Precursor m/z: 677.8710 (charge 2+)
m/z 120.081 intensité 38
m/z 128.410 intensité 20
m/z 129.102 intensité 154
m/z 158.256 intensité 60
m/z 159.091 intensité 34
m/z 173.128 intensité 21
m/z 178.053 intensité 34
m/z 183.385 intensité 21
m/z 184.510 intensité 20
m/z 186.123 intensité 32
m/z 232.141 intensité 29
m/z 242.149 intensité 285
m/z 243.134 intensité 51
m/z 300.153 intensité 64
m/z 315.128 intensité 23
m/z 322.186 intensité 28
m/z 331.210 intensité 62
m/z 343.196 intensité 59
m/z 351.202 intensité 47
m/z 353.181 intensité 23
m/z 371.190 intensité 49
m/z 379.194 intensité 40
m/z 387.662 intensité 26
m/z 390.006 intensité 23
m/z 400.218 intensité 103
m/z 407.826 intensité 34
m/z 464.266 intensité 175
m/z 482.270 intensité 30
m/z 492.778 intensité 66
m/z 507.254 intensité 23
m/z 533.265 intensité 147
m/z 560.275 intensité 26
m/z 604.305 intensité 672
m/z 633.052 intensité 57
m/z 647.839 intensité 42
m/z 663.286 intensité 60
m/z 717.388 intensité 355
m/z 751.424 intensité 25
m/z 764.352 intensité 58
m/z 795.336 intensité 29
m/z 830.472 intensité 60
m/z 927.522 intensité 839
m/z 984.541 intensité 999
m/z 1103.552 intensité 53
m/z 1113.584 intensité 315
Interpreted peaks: {"984.54": "y10", "927.52": "y9", "604.31": "y6", "717.39": "y7", "1113.58": "y11", "242.15": "b3", "464.27": "y9++", "533.27": "y5", "492.78": "y10++", "300.15": "internal-GIE", "331.21": "y3", "830.47": "y8", "343.20": "a4", "243.13": "internal-IE", "371.19": "b4", "232.14": "y2", "751.42": "b8", "507.25": "b6-H2O", "353.18": "b4-H2O"}
Suggested sequence: AGIEGPLLASDVGR
Estimated confidence: 0.99
Modified residues: none
Theoretical neutral mass: 1353.7252 Da
Mass error: +1.6 ppm
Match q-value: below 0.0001
From protein: Protein SON (SON, P18583)

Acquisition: Sample: Homo sapiens. Experimental condition: strain: HEK293; material: nuclear extract; extract: biotinylated RNA oligonucleotide pull-down. Cleaved with trypsin. Measured on Q Exactive. Fragments with a clear isotope pattern were recalculated as singly charged ions.